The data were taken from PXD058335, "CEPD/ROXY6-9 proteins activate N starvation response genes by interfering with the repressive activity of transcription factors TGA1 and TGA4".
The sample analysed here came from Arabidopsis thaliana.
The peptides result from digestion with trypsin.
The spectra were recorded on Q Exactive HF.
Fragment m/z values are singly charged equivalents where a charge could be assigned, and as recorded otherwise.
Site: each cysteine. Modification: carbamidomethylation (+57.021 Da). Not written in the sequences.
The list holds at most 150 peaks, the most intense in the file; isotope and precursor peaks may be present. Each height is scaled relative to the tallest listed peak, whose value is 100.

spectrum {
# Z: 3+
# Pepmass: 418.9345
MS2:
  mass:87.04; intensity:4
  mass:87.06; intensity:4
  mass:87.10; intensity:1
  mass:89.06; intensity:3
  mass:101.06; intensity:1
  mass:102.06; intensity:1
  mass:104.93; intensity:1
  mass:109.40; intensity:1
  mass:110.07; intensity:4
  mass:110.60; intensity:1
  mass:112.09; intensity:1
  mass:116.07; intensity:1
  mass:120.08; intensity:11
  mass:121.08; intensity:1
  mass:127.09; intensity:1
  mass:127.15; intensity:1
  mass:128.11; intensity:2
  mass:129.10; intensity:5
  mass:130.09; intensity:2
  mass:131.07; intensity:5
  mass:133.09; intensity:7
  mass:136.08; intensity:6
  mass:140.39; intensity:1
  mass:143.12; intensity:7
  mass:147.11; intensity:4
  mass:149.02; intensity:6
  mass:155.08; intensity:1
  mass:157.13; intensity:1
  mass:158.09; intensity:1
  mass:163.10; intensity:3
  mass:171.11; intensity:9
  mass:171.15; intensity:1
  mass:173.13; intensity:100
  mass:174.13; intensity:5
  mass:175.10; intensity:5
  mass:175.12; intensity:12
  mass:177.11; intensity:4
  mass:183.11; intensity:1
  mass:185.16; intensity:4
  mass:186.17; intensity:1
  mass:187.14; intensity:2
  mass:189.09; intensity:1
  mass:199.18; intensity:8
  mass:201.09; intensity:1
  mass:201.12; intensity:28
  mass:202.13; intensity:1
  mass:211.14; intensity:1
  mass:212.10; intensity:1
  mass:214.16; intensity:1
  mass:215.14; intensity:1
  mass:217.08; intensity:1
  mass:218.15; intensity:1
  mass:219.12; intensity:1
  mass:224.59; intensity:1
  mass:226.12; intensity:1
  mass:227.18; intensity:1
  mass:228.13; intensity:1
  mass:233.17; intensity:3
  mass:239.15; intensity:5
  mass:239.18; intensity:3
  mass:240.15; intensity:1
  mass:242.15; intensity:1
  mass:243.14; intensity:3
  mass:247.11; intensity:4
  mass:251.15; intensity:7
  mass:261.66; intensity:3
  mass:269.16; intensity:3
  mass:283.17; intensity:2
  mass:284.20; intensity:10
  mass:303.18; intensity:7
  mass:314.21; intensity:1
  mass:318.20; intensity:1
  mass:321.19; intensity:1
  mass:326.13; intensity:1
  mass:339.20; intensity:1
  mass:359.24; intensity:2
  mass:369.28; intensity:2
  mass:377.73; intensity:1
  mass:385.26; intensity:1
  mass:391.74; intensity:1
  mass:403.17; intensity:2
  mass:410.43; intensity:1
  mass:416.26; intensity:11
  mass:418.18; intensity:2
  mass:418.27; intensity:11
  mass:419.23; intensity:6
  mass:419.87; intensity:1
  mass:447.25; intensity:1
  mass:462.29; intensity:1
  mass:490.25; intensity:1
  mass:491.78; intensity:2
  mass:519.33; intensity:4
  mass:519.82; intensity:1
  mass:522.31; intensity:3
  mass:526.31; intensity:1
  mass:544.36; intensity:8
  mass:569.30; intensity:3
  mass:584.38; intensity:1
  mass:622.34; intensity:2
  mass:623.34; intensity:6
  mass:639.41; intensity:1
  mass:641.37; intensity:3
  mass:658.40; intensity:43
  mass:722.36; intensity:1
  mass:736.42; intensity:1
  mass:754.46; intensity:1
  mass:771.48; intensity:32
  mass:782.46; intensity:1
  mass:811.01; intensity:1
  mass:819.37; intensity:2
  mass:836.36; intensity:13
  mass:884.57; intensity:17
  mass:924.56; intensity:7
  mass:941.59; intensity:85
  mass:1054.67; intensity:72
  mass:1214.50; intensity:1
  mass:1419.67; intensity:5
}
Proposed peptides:
#1 SLIGLINKIQR - 99%
Modified residues: none; Mass error: -0.2 ppm; Matched intensity: 70%; Bonds covered: 10 of 10; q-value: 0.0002; Species: Arabidopsis thaliana; Residues whose order the peaks leave open: none
Fragment annotation: 175.12 -> y1, 303.18 -> y2, 416.26 -> y3, 544.36 -> y4, 658.40 -> y5, 771.48 -> y6, 884.57 -> y7, 941.59 -> y8, 1054.67 -> y9, 584.38 -> y10++, 201.12 -> b2, 314.21 -> b3, 158.09 -> y1-NH3, 641.37 -> y5-NH3, 321.19 -> y5-NH3++, 754.46 -> y6-NH3, 377.73 -> y6-NH3++, 924.56 -> y8-NH3, 519.33 -> y9-NH3++, 183.11 -> b2-H2O, 173.13 -> a2, 143.12 -> internal IG-CO, 171.11 -> internal IG, 199.18 -> internal LI-CO, 227.18 -> internal LI, 228.13 -> internal IN, 242.15 -> internal IQ, 243.14 -> internal NK, 284.20 -> internal LIG, 87.06 -> imm. N, 112.09 -> imm. R-NH3, 174.13 -> a2 iso1, 202.13 -> b2 iso1